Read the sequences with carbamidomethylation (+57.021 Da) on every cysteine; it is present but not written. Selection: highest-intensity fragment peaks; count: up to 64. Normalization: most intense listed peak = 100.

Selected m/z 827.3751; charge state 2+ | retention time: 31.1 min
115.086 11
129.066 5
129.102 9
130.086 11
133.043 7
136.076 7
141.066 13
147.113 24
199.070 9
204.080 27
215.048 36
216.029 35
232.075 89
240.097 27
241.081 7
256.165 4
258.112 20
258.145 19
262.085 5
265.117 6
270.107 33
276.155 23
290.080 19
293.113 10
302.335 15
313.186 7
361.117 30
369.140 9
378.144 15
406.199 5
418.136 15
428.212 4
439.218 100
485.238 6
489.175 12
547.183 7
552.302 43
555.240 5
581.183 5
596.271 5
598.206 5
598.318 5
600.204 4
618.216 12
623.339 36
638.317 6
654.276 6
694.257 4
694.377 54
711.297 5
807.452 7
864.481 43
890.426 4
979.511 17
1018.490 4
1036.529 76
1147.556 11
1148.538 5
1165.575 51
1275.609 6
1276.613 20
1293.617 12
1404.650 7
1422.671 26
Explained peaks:
| m/z | ion |
|---|---|
| 129.10 | y1-H2O |
| 130.09 | y1-NH3 |
| 133.04 | imm(C(cam)) |
| 136.08 | imm(Y) |
| 147.11 | y1 |
| 204.08 | a2 |
| 232.08 | b2 |
| 256.17 | int. LAA |
| 258.15 | y2-H2O |
| 262.09 | int. CE-CO |
| 265.12 | int. YE-CO |
| 276.16 | y2 |
| 290.08 | int. CE |
| 293.11 | int. YE |
| 313.19 | int. GLAA |
| 361.12 | b3 |
| 406.20 | int. IYE |
| 418.14 | int. CEQ |
| 439.22 | y3 |
| 489.18 | b4 |
| 547.18 | int. CEQE |
| 552.30 | y4 |
| 600.20 | b5-H2O |
| 618.22 | b5 |
| 623.34 | y5 |
| 638.32 | y12-H2O++ |
| 694.38 | y6 |
| 807.45 | y7 |
| 864.48 | y8 |
| 979.51 | y9 |
| 1036.53 | y10 |
| 1147.56 | y11-H2O |
| 1148.54 | y11-NH3 |
| 1165.58 | y11 |
| 1275.61 | y12-H2O |
| 1276.61 | y12-NH3 |
| 1404.65 | y13-H2O |
| 1422.67 | y13 |
Candidate: ACEQEGDGLAAIYEK
Estimated probability: 0.50
Runners-up: ACEQEGDGIAAIYEK (0.50)
Observed mass: 1652.736 Da

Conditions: The sample was sourced from Giardia duodenalis assemblage B. The digesting enzyme was trypsin. The spectra come from Q Exactive HF, and fragmentation was by HCD.